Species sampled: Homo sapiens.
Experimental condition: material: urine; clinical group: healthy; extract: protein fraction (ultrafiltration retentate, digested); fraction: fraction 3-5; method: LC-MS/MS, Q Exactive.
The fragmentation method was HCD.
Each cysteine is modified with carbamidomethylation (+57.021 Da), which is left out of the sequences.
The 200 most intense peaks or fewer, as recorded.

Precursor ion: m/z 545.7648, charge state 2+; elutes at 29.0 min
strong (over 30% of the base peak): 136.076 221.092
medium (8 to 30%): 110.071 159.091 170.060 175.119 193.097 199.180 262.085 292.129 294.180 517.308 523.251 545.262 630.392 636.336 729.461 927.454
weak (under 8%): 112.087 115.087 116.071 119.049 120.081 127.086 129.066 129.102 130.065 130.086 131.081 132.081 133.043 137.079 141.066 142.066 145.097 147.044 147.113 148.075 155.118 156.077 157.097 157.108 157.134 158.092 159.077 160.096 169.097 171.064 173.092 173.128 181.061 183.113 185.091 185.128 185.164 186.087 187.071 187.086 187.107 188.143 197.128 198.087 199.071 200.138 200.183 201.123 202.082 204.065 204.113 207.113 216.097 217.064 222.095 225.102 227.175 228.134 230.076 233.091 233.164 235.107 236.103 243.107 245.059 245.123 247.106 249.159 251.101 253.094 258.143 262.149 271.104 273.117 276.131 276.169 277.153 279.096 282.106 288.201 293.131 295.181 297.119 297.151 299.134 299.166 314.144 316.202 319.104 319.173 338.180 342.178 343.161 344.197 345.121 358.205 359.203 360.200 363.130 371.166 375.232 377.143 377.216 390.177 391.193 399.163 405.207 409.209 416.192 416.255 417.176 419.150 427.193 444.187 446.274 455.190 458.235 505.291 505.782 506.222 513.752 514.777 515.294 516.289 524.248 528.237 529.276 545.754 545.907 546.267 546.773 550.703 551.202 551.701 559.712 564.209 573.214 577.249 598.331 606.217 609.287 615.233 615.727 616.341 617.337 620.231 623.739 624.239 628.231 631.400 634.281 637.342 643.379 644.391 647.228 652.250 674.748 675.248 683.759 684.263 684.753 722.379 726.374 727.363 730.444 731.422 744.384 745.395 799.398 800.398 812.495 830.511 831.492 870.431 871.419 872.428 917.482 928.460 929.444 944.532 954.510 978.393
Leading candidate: YGAYINDFK 99%
Modifications: none
Calculated mass: 1089.5131 Da
Share of listed intensity explained: 43%
Backbone bonds with an ion: 8 of 8
Residues the ladder does not order: none
Interpreted peaks:
  120.081 imm. F
  129.066 int GA
  129.102 y1-H2O+
  130.086 y1-NH3+
  136.076 imm. Y
  137.079 imm. Y iso1
  147.113 y1+
  193.097 a2+
  200.138 int IN-CO
  202.082 int ND-CO
  207.113 int AY-CO
  221.092 b2+
  222.095 b2+ iso1
  228.134 int IN
  230.076 int ND
  235.107 int AY
  276.169 y2-H2O+
  277.153 y2-NH3+
  292.129 b3+
  293.131 b3+ iso1
  294.180 y2+
  295.181 y2+ iso1
  343.161 int IND
  377.143 int NDF
  391.193 y3-H2O+
  409.209 y3+
  455.190 b4+
  506.222 y4-NH3+
  523.251 y4+
  636.336 y5+
  637.342 y5+ iso1
  799.398 y6+
  800.398 y6+ iso1
  870.431 y7+
  927.454 y8+
  928.460 y8+ iso1